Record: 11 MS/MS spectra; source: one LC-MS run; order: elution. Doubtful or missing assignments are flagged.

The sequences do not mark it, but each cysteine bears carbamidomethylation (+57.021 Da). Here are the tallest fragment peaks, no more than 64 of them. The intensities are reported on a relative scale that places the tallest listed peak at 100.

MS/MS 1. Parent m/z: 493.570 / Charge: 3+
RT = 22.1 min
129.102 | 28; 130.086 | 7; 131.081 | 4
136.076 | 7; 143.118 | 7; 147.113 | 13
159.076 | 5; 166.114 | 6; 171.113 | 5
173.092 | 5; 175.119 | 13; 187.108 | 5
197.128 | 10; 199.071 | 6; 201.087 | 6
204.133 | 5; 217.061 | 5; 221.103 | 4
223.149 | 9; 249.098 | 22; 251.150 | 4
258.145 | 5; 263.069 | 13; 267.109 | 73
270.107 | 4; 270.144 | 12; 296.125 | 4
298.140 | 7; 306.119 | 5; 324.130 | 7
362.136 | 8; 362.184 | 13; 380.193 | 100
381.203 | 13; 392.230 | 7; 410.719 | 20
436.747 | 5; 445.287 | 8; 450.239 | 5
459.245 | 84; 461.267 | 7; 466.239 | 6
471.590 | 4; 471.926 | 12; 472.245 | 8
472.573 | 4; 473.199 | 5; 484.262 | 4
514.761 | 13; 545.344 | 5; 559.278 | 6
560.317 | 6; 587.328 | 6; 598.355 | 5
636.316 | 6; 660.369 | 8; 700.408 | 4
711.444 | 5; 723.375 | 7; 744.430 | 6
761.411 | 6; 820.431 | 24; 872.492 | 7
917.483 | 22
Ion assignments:
- y1, 175.119
- y3, 445.287
- y3(2+), 223.149
- y4, 560.317
- y5, 723.375
- y6, 820.431
- y6(2+), 410.719
- y7, 917.483
- y7(2+), 459.245
- b2, 263.069
- b3, 362.136
- y7-H2O(2+), 450.239
- y8-H2O(2+), 514.761
- b2-CH4SO, 199.071
- b3-CH4SO, 298.140
- int PPYD, 473.199
- Imm-Y, 136.076
Putative peptide: M(+15.99)DVAEPPYDQK(+14.02)R
Assignment confidence: high
Intensity explained: 34%
Cleavages seen: 8 of 11
Precursor neutral mass: 1477.688 Da

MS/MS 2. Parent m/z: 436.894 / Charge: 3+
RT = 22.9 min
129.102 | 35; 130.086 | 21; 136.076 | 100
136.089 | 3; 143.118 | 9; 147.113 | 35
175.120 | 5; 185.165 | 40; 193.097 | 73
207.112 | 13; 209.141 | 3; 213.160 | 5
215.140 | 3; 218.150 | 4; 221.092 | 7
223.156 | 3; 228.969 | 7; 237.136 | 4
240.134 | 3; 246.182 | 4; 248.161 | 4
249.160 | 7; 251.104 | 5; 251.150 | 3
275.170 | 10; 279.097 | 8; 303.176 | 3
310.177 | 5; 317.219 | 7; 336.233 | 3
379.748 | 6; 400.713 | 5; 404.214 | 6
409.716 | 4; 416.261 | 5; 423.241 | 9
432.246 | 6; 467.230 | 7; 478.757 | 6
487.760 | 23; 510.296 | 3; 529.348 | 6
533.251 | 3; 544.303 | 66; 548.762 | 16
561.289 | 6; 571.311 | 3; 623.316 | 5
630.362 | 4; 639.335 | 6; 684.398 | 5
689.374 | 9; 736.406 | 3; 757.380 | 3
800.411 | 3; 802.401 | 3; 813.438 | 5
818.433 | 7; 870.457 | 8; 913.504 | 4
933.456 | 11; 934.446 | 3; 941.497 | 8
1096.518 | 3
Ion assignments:
- y1, 147.113
- y2, 246.182
- y3, 317.219
- y4, 432.246
- y5, 561.289
- y7, 818.433
- y7(2+), 409.716
- y8, 933.456
- y8(2+), 467.230
- y9, 1096.518
- y9(2+), 548.762
- b2, 213.160
- y1-H2O, 129.102
- y1-NH3, 130.086
- y7-H2O, 800.411
- y7-H2O(2+), 400.713
- a2, 185.165
- int YD-CO, 251.104
- int YD, 279.097
- Imm-Y, 136.076
Putative peptide: VIYDEKEN(+0.98)AVK
Assignment confidence: very high
Intensity explained: 47%
Cleavages seen: 8 of 10
Precursor neutral mass: 1307.660 Da

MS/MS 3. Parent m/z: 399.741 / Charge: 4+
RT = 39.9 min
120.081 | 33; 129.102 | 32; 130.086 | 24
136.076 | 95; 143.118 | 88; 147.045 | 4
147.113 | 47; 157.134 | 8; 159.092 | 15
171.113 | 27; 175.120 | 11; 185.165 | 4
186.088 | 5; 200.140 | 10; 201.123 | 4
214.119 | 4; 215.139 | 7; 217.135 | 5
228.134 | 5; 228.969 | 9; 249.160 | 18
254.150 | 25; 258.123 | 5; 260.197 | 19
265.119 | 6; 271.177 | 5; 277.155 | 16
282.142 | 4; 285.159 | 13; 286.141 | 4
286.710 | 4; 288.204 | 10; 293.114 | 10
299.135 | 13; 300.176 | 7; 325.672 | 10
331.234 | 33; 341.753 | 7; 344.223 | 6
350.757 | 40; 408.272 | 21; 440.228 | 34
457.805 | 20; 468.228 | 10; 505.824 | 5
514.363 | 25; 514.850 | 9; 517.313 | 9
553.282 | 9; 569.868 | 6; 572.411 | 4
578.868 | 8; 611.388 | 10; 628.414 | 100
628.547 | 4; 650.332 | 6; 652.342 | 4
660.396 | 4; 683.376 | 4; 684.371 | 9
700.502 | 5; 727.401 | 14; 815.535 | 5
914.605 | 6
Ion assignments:
- y1, 147.113
- y2, 260.197
- y6, 700.502
- y6(2+), 350.757
- y7, 815.535
- y7(2+), 408.272
- y8, 914.605
- y8(2+), 457.805
- y10(2+), 578.868
- y11(2+), 660.396
- b2, 277.155
- y1-H2O, 129.102
- y1-NH3, 130.086
- y10-H2O(2+), 569.868
- a2, 249.160
- Imm-Y, 136.076
Putative peptide: LYYEIVDGK(+14.02)IKLK
Assignment confidence: low
Runners-up: LYYEIVDGKIK(+14.02)LK [low]
The fragments leave the site open.
Precursor neutral mass: 1594.935 Da

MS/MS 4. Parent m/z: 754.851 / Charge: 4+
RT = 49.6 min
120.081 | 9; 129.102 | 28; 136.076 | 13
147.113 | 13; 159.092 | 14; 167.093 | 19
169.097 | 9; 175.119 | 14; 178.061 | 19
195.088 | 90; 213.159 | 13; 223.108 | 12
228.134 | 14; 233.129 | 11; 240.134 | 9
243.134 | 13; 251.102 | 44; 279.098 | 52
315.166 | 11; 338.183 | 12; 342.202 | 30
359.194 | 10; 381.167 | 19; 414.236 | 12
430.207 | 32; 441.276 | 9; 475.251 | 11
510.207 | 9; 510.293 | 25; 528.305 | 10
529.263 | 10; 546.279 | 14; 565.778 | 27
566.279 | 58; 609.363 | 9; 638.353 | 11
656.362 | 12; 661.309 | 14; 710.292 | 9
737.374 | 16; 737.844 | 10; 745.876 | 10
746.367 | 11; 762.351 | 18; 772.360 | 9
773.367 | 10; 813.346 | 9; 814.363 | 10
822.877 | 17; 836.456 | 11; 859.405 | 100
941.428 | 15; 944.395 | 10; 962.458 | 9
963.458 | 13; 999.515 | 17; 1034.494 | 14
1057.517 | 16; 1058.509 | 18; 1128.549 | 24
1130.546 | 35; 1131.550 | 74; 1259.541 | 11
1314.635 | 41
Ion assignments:
- y1, 175.119
- y4, 546.279
- y5, 661.309
- y6, 762.351
- y7, 859.405
- y7(2+), 430.207
- b3, 338.183
- b14(2+), 822.877
- b14-NH3(2+), 814.363
- Imm-Y, 136.076
- Imm-W, 159.092
Putative peptide: SLHEN(+0.98)EANKWYGVDLNTGQPTDNWAR
Assignment confidence: very low
Runners-up: SLHENEAN(+0.98)KWYGVDLNTGQPTDNWAR [very low]; SLHENEANKWYGVDLN(+0.98)TGQPTDNWAR [very low]
The fragments leave the site open.
Precursor neutral mass: 3015.375 Da

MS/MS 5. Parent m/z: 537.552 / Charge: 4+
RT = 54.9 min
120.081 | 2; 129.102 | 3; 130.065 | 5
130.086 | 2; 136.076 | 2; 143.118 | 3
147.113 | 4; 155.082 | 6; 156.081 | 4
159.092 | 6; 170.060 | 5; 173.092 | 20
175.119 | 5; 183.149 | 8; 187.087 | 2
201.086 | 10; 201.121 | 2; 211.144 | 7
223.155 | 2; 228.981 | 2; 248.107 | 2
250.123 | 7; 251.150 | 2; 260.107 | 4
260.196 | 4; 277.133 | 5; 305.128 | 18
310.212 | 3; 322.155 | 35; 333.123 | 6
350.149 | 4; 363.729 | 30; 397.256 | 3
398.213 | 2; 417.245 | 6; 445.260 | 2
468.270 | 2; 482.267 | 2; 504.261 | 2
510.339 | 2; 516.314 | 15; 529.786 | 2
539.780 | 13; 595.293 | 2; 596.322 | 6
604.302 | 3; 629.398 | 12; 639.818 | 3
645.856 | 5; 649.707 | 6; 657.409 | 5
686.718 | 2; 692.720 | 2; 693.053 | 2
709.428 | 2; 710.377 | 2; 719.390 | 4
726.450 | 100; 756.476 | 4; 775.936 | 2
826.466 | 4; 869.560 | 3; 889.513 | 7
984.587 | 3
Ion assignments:
- y1, 147.113
- y2, 260.196
- y3, 397.256
- y4, 510.339
- y5, 657.409
- y6, 756.476
- y7, 869.560
- y8, 984.587
- y17(3+), 649.707
- y18(3+), 692.720
- b2, 201.086
- b12(2+), 639.818
- y1-H2O, 129.102
- y1-NH3, 130.086
- a2, 173.092
- Imm-F, 120.081
- y18(3+) iso1, 693.053
Putative peptide: AEAAAK(+14.02)LLEDHDLVFLHIK
Assignment confidence: very low
Runners-up: AEAAAKLLED(+14.02)HDLVFLHIK [very low]; AEAAAKLLE(+14.02)DHDLVFLHIK [very low]
The fragments leave the site open.
Precursor neutral mass: 2146.179 Da

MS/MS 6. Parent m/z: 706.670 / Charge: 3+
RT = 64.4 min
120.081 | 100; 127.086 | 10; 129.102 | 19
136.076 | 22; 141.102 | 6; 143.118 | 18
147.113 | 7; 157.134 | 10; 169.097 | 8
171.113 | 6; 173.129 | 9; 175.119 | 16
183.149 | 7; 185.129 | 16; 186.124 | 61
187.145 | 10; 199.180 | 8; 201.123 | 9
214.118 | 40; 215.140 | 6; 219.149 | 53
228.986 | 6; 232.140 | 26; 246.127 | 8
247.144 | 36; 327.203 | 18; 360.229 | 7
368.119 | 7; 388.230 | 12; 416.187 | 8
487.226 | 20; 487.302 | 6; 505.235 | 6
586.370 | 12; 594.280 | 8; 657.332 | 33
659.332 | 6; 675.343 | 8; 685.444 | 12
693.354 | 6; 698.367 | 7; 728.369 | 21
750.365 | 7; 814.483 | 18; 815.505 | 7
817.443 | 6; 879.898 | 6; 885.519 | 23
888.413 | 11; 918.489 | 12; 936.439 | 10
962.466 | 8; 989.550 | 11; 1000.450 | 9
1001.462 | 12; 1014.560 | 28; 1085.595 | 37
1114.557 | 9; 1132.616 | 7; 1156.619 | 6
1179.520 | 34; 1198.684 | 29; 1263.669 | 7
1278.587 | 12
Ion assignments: nothing assigned
Putative peptide: unknown
Precursor neutral mass: 2116.988 Da

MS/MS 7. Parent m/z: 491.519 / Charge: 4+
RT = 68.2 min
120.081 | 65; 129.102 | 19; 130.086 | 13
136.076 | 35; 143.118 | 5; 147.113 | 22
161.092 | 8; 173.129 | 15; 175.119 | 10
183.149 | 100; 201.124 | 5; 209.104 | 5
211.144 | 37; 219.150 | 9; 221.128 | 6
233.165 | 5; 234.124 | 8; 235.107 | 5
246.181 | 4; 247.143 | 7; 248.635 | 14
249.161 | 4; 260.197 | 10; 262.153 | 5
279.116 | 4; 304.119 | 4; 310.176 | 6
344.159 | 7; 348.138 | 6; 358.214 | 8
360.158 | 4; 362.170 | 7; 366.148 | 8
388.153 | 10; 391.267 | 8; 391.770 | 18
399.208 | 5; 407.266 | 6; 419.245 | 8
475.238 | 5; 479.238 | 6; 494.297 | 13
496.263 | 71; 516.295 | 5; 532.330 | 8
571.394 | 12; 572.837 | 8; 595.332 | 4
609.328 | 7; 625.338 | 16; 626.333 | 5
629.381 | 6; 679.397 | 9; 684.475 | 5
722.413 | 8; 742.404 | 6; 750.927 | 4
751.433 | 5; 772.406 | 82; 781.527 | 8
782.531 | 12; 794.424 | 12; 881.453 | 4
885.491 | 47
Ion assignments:
- y1, 147.113
- y2, 246.181
- y8(2+), 516.295
- y9(2+), 572.837
- y10(2+), 629.381
- y12(2+), 750.927
- y1-H2O, 129.102
- y1-NH3, 130.086
- y12-NH3(2+), 742.404
- Imm-Y, 136.076
- y12(2+) iso1, 751.433
Putative peptide: EGYINELLTK(+14.02)LYHEVK
Assignment confidence: very low
Runners-up: EGYINELLTKLYHE(+14.02)VK [very low]
The fragments leave the site open.
Precursor neutral mass: 1962.047 Da

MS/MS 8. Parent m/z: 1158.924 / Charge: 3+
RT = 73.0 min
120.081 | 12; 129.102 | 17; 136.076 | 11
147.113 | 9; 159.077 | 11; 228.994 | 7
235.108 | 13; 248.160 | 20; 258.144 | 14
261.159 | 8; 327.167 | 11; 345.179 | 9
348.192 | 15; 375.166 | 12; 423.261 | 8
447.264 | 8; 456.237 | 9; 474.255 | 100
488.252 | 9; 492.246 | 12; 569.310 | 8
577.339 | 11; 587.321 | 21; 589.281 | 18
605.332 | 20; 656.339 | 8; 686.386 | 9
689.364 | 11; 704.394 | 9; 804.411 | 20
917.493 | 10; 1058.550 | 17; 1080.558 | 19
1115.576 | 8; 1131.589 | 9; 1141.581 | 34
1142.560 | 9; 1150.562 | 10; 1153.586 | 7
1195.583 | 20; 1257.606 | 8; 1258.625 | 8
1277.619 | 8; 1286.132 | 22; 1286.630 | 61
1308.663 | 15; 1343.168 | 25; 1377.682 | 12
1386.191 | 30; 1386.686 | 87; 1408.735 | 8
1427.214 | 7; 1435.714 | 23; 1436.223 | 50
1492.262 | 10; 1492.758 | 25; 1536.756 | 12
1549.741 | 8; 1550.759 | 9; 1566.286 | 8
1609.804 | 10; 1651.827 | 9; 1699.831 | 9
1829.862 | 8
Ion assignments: nothing assigned
Putative peptide: unknown
Precursor neutral mass: 3473.750 Da

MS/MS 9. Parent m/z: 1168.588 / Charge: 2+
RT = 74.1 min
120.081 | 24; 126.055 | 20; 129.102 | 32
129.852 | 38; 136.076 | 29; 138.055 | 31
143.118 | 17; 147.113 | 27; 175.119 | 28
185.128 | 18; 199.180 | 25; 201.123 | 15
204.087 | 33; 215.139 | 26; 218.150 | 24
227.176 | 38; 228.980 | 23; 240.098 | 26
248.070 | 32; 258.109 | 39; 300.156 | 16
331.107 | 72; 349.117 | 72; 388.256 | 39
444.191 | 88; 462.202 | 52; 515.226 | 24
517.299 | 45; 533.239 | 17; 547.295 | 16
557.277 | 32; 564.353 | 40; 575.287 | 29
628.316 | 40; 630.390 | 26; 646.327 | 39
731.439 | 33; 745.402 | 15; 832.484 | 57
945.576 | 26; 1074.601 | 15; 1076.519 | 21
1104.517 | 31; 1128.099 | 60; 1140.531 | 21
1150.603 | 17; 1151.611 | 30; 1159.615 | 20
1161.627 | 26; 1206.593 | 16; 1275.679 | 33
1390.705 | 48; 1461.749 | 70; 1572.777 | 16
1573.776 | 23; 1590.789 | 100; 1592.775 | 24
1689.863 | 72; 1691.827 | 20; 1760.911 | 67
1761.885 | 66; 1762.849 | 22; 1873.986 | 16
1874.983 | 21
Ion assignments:
- y1, 147.113
- y2, 218.150
- y4, 388.256
- y5, 517.299
- y6, 630.390
- y7, 731.439
- y8, 832.484
- y9, 945.576
- y10, 1074.601
- y11, 1161.627
- y12, 1275.679
- y13, 1390.705
- y14, 1461.749
- y15, 1590.789
- y16, 1689.863
- y17, 1760.911
- y18, 1873.986
- b2, 248.070
- b3, 349.117
- b4, 462.202
- b5, 575.287
- b6, 646.327
- b7, 745.402
- y1-H2O, 129.102
- y2-NH3, 201.123
- y15-H2O, 1572.777
- y15-NH3, 1573.776
- b3-H2O, 331.107
- b4-H2O, 444.191
- b5-H2O, 557.277
- b6-H2O, 628.316
- a5, 547.295
- int LA, 185.128
- int LL-CO, 199.180
- int TL, 215.139
- int LL, 227.176
- int AVE, 300.156
- y18 iso1, 1874.983
Putative peptide: SCTLLAVEAN(+0.98)NSEITTIEGLAK at M+1
Assignment confidence: high
Intensity explained: 66%
Cleavages seen: 19 of 21
Precursor neutral mass: 2335.161 Da (M+1 peak)

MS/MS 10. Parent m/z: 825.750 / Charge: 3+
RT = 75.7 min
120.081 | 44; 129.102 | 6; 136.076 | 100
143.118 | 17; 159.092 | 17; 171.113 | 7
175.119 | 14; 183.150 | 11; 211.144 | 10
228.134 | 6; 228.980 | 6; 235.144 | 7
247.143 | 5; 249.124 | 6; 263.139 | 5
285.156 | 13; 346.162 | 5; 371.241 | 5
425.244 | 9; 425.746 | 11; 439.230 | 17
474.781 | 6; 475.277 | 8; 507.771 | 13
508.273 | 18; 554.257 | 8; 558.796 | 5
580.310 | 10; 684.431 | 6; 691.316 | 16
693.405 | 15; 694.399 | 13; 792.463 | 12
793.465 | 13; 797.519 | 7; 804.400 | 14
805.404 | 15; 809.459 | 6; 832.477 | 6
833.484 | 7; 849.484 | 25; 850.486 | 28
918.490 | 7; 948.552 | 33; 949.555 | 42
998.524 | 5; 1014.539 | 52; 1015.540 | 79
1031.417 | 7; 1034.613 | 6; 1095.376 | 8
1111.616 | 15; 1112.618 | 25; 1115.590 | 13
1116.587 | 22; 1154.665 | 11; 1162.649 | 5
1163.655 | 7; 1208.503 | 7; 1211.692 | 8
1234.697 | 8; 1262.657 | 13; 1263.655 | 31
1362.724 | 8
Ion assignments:
- y1, 175.119
- y9, 1208.503
- b6, 684.431
- b7, 797.519
- b10, 1154.665
- y8-CH4SO, 1031.417
- Imm-W, 159.092
Putative peptide: IK(+14.02)VLTDLWGNILDNWENM(+15.99)DR
Assignment confidence: very low
Runners-up: IKVLTD(+14.02)LWGNILDNWENM(+15.99)DR [very low]; IK(+14.02)VLTDLWGNILDNW(+15.99)ENMDR [very low]
The fragments leave the site open.
Precursor neutral mass: 2474.228 Da

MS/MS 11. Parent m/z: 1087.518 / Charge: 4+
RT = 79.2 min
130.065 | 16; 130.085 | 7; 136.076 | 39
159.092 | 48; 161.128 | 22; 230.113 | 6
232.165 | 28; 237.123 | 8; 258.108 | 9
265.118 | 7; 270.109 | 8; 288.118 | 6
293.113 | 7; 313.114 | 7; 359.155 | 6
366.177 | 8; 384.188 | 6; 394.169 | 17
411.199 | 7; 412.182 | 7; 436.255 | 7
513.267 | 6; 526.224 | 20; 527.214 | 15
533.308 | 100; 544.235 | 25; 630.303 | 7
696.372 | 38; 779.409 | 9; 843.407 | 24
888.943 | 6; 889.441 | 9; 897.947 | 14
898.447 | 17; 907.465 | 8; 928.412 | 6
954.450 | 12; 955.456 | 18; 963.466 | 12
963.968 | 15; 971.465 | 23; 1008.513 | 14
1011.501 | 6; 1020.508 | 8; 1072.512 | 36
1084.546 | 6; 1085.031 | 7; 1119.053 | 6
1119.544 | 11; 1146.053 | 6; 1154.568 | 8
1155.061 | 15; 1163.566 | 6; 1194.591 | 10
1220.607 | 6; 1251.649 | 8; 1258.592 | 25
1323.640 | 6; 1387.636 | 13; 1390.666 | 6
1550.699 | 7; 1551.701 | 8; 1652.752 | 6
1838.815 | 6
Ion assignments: nothing assigned
Putative peptide: not identified
Precursor neutral mass: 4346.043 Da

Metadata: Experimental condition: organism: Metallosphaera javensis; material: whole cells; treatment: none (host monoculture). Protein cleavage by trypsin. For these measurements the instrument was Orbitrap Exploris 480 and fragmentation was done by HCD.